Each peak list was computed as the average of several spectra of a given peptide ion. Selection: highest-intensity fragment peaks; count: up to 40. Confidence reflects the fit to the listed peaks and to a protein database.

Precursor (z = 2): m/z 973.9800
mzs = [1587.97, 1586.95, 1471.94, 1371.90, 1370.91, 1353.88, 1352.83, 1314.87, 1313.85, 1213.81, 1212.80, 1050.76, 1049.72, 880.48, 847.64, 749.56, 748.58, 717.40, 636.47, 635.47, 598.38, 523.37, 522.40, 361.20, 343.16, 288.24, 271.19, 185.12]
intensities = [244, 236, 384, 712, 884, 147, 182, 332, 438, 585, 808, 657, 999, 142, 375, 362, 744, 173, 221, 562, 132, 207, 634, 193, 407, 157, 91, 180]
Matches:
#1 EAC(cam)DTGTYTTVIISFLR	99%
Modifications: carbamidomethylation on C3
Calculated mass: 1945.9455 Da
Explained intensity: 96%
Residues whose order the peaks leave open: E1-C3, S14-F15, L16-R17
Marked peaks: y9 (1049.72) | y12 (1370.91) | y10 (1212.80) | y6 (748.58) | y12+i (1371.90) | y9+i (1050.76) | y4 (522.40) | y10+i (1213.81) | y5 (635.47) | y11 (1313.85) | b3-H2O (343.16) | y13 (1471.94) | y7 (847.64) | y6+i (749.56) | y11+i (1314.87) | y14+i (1587.97) | y14 (1586.95) | y5+i (636.47) | y4+i (523.37) | b3 (361.20) | y12-H2O (1352.83) | b7-H2O (717.40) | y2 (288.24) | b8-H2O (880.48) | y2-NH3 (271.19)

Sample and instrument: The specimen is from Zea mays. Note that fragmentation was by HCD. Fragment masses are of low resolution, good to about 0.5 m/z.